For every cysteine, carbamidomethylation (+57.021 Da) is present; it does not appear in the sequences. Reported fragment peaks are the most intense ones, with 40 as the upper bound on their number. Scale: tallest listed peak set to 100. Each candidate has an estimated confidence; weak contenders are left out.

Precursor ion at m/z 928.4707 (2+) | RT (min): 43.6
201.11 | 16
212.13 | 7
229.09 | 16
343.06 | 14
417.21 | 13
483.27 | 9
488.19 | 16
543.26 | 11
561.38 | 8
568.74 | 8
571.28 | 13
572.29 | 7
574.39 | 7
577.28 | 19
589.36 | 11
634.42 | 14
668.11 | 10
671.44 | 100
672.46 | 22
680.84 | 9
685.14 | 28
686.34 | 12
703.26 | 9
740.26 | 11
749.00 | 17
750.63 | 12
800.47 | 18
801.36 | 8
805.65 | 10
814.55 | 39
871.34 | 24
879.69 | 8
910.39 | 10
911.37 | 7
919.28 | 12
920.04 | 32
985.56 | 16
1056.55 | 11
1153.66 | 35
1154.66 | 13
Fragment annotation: 574.39 = y5, 671.44 = y6, 985.56 = y9, 1056.55 = y10, 1153.66 = y11, 577.28 = y11++, 634.42 = y12++, 749.00 = y15++, 814.55 = y16++, 229.09 = b2, 417.21 = b4, 488.19 = b5, 589.36 = b6, 703.26 = b7, 871.34 = b9, 212.13 = b2-NH3, 571.28 = b6-H2O, 201.11 = a2, 561.38 = a6, 800.47 = y7 or b8, 672.46 = y6 isotope, 1154.66 = y11 isotope
Peptide: DIMGATNPANAEPGTIRK
Probability: 99%
Molecular formula: C77H130N24O27S
Theoretical neutral mass: 1854.9258 Da
Bonds covered: 10 of 17
Order not shown by the fragments: D1-I2, N10-E12, G14-K18

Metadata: The study covers Rhizobium sp. Leaf68 and Sphingomonas sp. Leaf257. Digestion of the proteins employed trypsin. Which instrument and fragmentation? Orbitrap Fusion and HCD. Low-resolution MS/MS; allow 0.5 m/z on fragment masses.